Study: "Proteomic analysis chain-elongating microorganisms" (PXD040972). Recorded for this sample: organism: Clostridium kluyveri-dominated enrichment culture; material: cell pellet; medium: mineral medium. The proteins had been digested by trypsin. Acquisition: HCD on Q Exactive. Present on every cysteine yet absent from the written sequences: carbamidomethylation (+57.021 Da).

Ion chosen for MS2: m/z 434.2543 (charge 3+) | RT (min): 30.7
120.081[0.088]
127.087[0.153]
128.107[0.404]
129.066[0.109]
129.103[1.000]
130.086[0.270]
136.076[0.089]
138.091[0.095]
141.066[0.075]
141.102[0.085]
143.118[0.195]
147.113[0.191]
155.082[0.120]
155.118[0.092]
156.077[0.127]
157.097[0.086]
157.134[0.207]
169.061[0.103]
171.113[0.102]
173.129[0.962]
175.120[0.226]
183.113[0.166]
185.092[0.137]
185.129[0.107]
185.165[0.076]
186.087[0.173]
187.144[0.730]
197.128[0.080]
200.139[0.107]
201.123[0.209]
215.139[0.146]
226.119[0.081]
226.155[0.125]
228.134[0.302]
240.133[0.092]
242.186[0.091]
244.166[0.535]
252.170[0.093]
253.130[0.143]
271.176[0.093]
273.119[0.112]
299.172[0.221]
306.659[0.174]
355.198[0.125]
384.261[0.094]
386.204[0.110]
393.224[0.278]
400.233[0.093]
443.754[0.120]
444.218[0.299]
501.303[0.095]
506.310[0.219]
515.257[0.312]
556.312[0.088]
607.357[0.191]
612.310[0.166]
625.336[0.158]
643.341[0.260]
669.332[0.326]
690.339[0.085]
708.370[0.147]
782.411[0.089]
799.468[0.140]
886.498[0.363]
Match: VTTLSGGALKEPK [almost certain, 99%]
Modified residues: none | Formula: C57H101N15O19 | Theoretical neutral mass: 1299.7398 Da | Explained intensity: 39% | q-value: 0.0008 | Residues the ladder does not order: V1-T2, T3-L4, G6-L9, K10-E11
Peak labels: 129.103 y(1)-H2O, 130.086 y(1)-NH3, 147.113 y(1), 173.129 a(2), 183.113 b(2)-H2O, 186.087 internal GGA, 201.123 b(2), 226.155 y(2)-H2O, 244.166 y(2), 273.119 internal SGGA, 299.172 internal GGAL, 355.198 y(3)-H2O, 400.233 y(8)^2, 443.754 y(9)^2, 501.303 y(4), 799.468 y(8), 886.498 y(9)